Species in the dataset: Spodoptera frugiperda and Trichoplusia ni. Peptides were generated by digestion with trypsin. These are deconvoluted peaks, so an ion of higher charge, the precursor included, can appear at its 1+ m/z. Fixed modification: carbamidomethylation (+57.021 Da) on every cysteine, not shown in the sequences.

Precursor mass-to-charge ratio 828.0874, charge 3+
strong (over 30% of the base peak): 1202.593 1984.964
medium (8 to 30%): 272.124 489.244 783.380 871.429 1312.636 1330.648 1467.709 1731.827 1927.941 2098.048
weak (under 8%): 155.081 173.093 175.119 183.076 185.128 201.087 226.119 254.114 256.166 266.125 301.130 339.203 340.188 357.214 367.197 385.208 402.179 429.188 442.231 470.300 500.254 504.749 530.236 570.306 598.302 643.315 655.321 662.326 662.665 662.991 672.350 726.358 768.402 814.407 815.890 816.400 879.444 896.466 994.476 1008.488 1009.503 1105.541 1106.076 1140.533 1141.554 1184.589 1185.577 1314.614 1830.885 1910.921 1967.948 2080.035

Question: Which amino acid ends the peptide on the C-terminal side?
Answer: Arginine, written R.

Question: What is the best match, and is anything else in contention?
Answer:
  EAALLGPVTYHQPPHGPLDNAER (99%)

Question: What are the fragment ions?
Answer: 155.081 int(GP) | 173.093 a2+ | 175.119 y1+ | 183.076 b2-H2O+ | 185.128 int(AL) | 201.087 b2+ | 226.119 int(QP) | 254.114 b3-H2O+ | 256.166 int(AAL) | 266.125 int(HQ) | 272.124 b3+ | 301.130 int(YH) | 357.214 a4+ | 367.197 b4-H2O+ | 385.208 b4+ | 402.179 int(TYH) | 429.188 int(YHQ) | 489.244 y4+ | 504.749 y9++ | 530.236 int(TYHQ) | 598.302 int(PVTYH) | 726.358 int(PVTYHQ) | 814.407 y7+ | 815.890 y14++ | 871.429 y8+ | 1008.488 y9+ | 1105.541 y10+ | 1106.076 y20++ | 1184.589 y11-H2O+ | 1185.577 y11-NH3+ | 1202.593 y11+ | 1312.636 y12-H2O+ | 1330.648 y12+ | 1467.709 y13+ | 1731.827 y15+ | 1830.885 y16+ | 1910.921 y17-NH3+ | 1927.941 y17+ | 1967.948 y18-NH3+ | 1984.964 y18+ | 2080.035 y19-H2O+ | 2098.048 y19+